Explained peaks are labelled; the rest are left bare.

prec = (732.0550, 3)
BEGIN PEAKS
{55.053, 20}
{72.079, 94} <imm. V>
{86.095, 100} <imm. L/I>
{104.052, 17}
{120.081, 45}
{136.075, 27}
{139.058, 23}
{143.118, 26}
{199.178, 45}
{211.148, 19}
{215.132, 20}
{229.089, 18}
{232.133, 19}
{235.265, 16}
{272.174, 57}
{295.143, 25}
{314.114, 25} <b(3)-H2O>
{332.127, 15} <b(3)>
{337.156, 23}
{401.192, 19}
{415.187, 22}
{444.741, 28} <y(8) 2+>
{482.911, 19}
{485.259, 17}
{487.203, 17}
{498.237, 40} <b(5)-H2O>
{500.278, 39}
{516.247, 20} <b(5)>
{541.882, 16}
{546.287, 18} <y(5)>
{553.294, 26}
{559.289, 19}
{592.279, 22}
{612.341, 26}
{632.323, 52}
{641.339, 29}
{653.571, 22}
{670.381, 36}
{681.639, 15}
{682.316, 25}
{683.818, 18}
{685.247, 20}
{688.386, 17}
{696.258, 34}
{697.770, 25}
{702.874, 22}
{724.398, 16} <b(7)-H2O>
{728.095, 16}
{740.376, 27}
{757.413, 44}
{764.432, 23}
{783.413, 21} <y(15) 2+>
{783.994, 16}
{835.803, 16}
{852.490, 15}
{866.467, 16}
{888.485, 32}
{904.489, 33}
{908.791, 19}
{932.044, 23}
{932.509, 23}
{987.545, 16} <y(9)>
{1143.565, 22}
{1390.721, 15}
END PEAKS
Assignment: ECVALLLEHGAAVTLQNLDGK (prob. 60%)
Measured neutral mass: 2193.143 Da

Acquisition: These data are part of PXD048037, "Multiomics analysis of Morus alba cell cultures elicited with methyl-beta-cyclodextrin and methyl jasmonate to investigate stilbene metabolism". Sample organism: Morus alba. Conditions of this sample: material: suspension culture cells; extract: total protein, phenol extraction, tryptic digest. Proteins were subjected to digestion with trypsin. Precursors were fragmented using CID; instrument: 6550 iFunnel Q-TOF LC/MS.